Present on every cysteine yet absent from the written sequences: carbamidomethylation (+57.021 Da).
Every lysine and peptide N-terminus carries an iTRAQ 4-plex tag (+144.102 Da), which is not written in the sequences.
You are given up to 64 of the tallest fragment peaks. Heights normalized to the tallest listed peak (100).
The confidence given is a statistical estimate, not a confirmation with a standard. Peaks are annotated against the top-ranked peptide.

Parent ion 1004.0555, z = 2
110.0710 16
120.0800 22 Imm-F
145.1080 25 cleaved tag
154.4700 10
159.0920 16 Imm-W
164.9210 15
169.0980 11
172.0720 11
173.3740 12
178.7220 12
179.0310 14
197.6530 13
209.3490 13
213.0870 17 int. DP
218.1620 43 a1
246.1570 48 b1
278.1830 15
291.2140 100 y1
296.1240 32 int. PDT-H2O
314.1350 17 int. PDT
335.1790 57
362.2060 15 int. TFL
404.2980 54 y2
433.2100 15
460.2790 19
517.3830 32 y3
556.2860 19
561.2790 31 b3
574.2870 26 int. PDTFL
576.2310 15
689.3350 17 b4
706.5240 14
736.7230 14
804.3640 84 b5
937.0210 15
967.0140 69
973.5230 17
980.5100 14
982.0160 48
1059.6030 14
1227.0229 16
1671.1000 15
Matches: {"TWEQDPDTFLIIIK": "almost certain, 99%"}
Mods: only the fixed ones
Molecular formula: C89[13C]6H147N19[15N]2O26
Monoisotopic mass: 2006.0968 Da
Precursor error: -0.2 ppm
Bond coverage: 7 of 13
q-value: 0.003
From protein: 3-hydroxyisobutyryl-CoA hydrolase, mitochondrial (Hibch, Q8QZS1)
Taxon: Mus musculus
Observed mass: 2006.096 Da
Order not fixed by the main ion series: W2-E3, P6-I11

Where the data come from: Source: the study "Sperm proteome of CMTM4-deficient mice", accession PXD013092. In terms of species, the sample is from Mus musculus. Sample details: material: sperm; itraq mix: Cmtm4 knockout and wild type. The protease used was trypsin. For these measurements the instrument was Q Exactive.